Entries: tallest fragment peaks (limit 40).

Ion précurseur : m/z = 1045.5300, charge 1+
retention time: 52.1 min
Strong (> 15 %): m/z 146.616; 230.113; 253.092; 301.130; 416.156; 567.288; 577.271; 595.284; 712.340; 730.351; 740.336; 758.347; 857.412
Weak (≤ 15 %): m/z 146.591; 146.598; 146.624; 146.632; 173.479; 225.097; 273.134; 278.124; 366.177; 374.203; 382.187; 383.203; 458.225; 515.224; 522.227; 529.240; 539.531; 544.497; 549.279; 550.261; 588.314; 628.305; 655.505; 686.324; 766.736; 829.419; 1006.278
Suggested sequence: TQIDHYVGI, very strong, 98%
Modified residues: none
Calculated monoisotopic mass: 1044.5240 Da
Matched intensity: 76%
Bond coverage: 5 of 8
Protein match: Reticulon-3 (RTN3, O95197)
Location: 999-1007
Marked peaks:
| m/z | ion |
|---|---|
| 225.097 | int DH-28 |
| 230.113 | b2 |
| 253.092 | int DH |
| 273.134 | int HY-28 |
| 301.130 | int HY |
| 366.177 | int IDH |
| 416.156 | int DHY |
| 458.225 | b4 |
| 515.224 | int DHYV |
| 529.240 | int IDHY |
| 567.288 | a5 |
| 577.271 | b5-18 |
| 588.314 | y5 |
| 595.284 | b5 |
| 730.351 | a6 |
| 740.336 | b6-18 |
| 758.347 | b6 |
| 829.419 | a7 |
| 857.412 | b7 |

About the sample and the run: Origin (species): Homo sapiens. Recorded for this sample: run type: fraction series; strain: SK-N-MC expressing HLA-A*02:01; material: cells; health: Ewing sarcoma; treatment: untreated; extract: HLA class I peptides (bb7.2 immunoprecipitation); fraction: 8. No protease was added before measurement. Instrument for these spectra: Orbitrap Fusion.